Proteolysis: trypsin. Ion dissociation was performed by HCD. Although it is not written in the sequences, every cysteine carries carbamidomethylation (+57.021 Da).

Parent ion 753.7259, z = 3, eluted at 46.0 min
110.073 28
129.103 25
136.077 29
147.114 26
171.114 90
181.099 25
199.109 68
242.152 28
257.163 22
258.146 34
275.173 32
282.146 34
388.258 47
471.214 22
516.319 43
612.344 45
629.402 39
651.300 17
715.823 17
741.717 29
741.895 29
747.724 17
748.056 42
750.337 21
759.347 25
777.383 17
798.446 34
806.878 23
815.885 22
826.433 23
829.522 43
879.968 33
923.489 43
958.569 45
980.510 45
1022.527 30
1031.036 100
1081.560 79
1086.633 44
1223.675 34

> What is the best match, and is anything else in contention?
PTTNSYLMQHQESIIQLQK
ID confidence: 0.99

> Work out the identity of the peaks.
147.114  y1
275.173  y2
388.258  y3
516.319  y4
629.402  y5
829.522  y7
958.569  y8
1086.633  y9
1223.675  y10
612.344  y10^2
741.895  y12^2
798.446  y13^2
879.968  y14^2
923.489  y15^2
980.510  y16^2
1031.036  y17^2
1081.560  y18^2
199.109  b2
777.383  b7
651.300  b11^2
715.823  b12^2
759.347  b13^2
815.885  b14^2
129.103  y1-H2O
257.163  y2-H2O
258.146  y2-NH3
1022.527  y17-NH3^2
181.099  b2-H2O
282.146  b3-H2O
750.337  b13-H2O^2
806.878  b14-H2O^2
171.114  a2
747.724  precursor-H2O^3
748.056  precursor-NH3^3
242.152  int(IQ)
110.073  imm(H)
136.077  imm(Y)

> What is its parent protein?
Protein phosphatase Slingshot homolog 1 (SSH1, Q8WYL5), residues 800 to 818.

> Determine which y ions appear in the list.
y1, y2, y3, y4, y5, y7, y8, y9, y10, y12, y13, y14, y15, y16, y17 and y18.

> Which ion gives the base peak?
For m/z 1031.036, the assignment is y17^2: the last 17 residues (TNSYLMQHQESIIQLQK), charge 2+.

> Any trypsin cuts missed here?
None present.